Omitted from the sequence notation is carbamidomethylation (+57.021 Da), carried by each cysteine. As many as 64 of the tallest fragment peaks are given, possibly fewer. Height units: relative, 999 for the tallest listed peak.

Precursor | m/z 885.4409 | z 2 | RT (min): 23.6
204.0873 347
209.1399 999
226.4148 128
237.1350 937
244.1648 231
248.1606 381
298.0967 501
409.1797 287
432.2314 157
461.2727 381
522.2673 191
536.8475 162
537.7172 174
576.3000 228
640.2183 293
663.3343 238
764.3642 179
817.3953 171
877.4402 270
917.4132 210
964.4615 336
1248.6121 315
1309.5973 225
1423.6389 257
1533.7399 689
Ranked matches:
1) HVGDLGNIEATSDGGVTK [high, 99%]
Molecular formula: C73H120N22O29; Precursor error: +4.6 ppm; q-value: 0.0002; Organism: Galleria mellonella; Precursor neutral mass: 1768.867 Da; Residues whose order the peaks leave open: H1-V2, G3-D4, G6-I8, E9-A10, T17-K18
Assigned peaks:
m/z 209.1399: a2
m/z 237.1350: b2
m/z 248.1606: y2
m/z 409.1797: b4
m/z 461.2727: y5
m/z 522.2673: b5
m/z 576.3000: y6
m/z 663.3343: y7
m/z 764.3642: y8
m/z 817.3953: y9-H2O
m/z 964.4615: y10
m/z 1248.6121: y13
m/z 1309.5973: b13
m/z 1423.6389: b15
m/z 1533.7399: y16

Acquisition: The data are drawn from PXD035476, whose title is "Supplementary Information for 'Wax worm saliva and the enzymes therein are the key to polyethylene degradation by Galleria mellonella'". Derived from Galleria mellonella. The study asks whether wax worm (Galleria mellonella larva) saliva and its enzymes oxidize and depolymerize polyethylene. Saliva proteins were profiled by shotgun proteomics, and fractions from size exclusion and ion exchange chromatography were analysed to narrow down candidate oxidases. Conditions of this sample: material: saliva; time: larva; medium: beeswax. Protein digestion was performed with trypsin. The instrument in this experiment was Q Exactive HF.